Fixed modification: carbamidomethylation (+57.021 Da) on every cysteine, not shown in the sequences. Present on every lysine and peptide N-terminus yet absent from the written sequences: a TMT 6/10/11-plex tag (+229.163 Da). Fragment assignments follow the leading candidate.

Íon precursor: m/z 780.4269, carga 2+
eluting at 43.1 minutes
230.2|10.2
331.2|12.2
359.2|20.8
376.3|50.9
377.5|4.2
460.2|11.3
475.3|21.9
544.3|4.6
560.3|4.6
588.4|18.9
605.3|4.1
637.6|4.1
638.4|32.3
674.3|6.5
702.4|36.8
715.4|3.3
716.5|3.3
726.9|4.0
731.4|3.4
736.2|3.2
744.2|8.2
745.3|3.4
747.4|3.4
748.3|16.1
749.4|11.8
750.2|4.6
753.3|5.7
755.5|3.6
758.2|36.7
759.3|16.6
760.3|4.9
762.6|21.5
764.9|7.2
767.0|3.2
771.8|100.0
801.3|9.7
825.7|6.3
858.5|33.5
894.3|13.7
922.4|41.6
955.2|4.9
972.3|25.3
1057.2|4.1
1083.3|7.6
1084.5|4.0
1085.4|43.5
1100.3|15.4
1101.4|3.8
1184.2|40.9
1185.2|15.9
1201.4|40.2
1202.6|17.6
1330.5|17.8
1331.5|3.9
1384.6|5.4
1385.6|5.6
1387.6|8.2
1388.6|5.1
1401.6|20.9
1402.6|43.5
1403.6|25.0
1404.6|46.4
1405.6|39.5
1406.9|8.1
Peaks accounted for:
y1 376.3
y2 475.3
y3 638.4
y4 801.3
y5 858.5
b1 359.2
b2 460.2
b3 588.4
b4 702.4
b6 922.4
b7 1085.4
a1 331.2
a3 560.3
a4 674.3
a5 731.4
Best match: ETQNGYYVK
Confidence: near certain
Modifications: only the fixed ones; Formula: C65[13C]8H112N14[15N]2O21; Mass error: -0.3 ppm; Intensity explained: 33%; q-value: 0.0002; From protein: Neuropilin-2 (NRP2, O60462); Organism: Homo sapiens; Observed mass: 1558.839 Da; Residues the ladder does not order: none

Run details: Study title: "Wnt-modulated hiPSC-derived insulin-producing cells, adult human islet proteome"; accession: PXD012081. The sample originates from Homo sapiens. Conditions of this sample: run type: fraction series; material: hiPSC-derived pancreatic endocrine cells and adult pancreatic islets (mixed in TMT pool); extract: basic pH reversed-phase peptide fraction. Proteolysis: trypsin. Spectra from Orbitrap Fusion, fragmentation method CID. Fragments were measured at unit resolution, so match them within 0.5 m/z.